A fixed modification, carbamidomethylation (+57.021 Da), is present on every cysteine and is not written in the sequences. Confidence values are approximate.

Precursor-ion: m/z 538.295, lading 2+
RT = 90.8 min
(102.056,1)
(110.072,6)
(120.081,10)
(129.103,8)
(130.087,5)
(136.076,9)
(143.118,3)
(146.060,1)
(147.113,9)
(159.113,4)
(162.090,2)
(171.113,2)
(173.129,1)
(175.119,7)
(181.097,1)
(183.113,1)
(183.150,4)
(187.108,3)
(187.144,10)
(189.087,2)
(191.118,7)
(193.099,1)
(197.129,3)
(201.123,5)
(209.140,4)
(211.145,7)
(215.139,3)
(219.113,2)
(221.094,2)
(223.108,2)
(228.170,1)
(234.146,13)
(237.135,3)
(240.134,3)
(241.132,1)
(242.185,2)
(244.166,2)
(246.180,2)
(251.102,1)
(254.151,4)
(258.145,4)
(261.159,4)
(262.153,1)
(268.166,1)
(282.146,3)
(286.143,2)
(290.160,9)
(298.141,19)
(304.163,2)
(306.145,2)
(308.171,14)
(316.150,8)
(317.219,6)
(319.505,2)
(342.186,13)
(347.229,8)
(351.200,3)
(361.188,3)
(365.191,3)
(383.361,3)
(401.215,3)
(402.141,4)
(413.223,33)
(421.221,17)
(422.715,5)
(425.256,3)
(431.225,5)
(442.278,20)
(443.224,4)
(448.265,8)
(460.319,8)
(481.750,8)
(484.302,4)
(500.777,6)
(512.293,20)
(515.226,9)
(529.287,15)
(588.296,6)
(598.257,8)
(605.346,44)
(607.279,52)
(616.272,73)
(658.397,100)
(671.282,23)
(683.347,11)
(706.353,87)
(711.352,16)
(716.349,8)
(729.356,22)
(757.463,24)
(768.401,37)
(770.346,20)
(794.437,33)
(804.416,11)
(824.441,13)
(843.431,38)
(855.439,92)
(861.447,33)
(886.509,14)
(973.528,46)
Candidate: SLDNIWISK
Reliability: low, 50%
Other contenders: EWKDGLLSK [very low, 10%]
Another sequence also explains some of the peaks.
Observed mass: 1074.575 Da
Annotated peaks (top candidate): b6+ = 729.356 | b3-H2O+ = 298.141 | b6-H2O+ = 711.352 | parent-H2O++ = 529.287 | b7-H2O+ = 824.441 | y2+ = 234.146 | y1+ = 147.113 | y3+ = 347.229 | y1-H2O+ = 129.103 | b3+ = 316.150 | y1-NH3+ = 130.087 | b2+ = 201.123 | a2+ = 173.129 | b2-H2O+ = 183.113
Apparently also in the isolation window: VSEVPLMAVK [z=2] - b2+ = 187.108 | y2+ = 246.180 | y3+ = 317.219 | y6+ = 658.397 | y7+ = 757.463 | y8+ = 886.509

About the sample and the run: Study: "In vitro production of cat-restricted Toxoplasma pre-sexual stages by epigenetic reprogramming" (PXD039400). Species listed for the study: Homo sapiens and Toxoplasma gondii RH. Sample details: strain: RH AP2XII-1 mAID / AP2XI-2 mAID; material: infected human foreskin fibroblast cells; genotype: AP2XII-1 and AP2XI-2 conditional double knockdown (auxin-inducible degron); treatment: indole-3-acetic acid (AP2 depletion); time: 48 h; medium: DMEM with 10% fetal bovine serum. Enzyme: trypsin. Data acquired on Q Exactive HF.